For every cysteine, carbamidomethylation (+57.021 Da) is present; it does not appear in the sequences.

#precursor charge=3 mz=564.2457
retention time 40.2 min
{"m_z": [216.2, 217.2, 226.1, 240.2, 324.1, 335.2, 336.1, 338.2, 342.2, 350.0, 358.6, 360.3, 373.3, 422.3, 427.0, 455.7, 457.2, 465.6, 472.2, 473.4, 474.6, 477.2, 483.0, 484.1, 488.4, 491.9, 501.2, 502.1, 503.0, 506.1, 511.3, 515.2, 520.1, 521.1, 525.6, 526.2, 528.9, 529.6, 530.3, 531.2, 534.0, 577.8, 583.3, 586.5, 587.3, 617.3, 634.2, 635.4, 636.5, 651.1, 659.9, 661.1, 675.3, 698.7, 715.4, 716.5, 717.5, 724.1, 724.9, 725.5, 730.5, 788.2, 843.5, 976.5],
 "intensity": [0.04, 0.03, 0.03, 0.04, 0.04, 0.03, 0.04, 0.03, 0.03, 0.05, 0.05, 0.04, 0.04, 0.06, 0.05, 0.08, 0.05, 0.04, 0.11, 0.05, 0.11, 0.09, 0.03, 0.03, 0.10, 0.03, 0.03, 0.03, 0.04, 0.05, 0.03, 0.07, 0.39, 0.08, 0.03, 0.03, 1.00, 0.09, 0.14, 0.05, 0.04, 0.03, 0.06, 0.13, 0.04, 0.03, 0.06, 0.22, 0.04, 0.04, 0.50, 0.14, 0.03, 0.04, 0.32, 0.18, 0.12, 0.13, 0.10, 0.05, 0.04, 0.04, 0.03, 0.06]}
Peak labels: 335.2 is y2 +CR | 472.2 is y3 +H | 715.4 is y5 +WG | 427.0 is y6++ +H | 528.9 is y8++ +FG | 586.5 is y9++ +D | 659.9 is y10++ +F | 724.1 is y11++ +K | 373.3 is b3 +N[+0.9840]EK | 635.4 is b5 +FD | 976.5 is b8 +FGH | 511.3 is y4-H2O | 617.3 is b5-H2O | 636.5 is b5 isotope | 716.5 is y5 isotope
Putative peptide: N[+0.9840]EKFDFGHWGHCR (likely)

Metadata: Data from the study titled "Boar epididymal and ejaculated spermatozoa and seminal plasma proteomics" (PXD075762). The origin of the sample is Sus scrofa domesticus. The protease here was trypsin. Setup: LTQ Orbitrap Velos, CID. Low-resolution MS/MS; allow 0.5 m/z on fragment masses.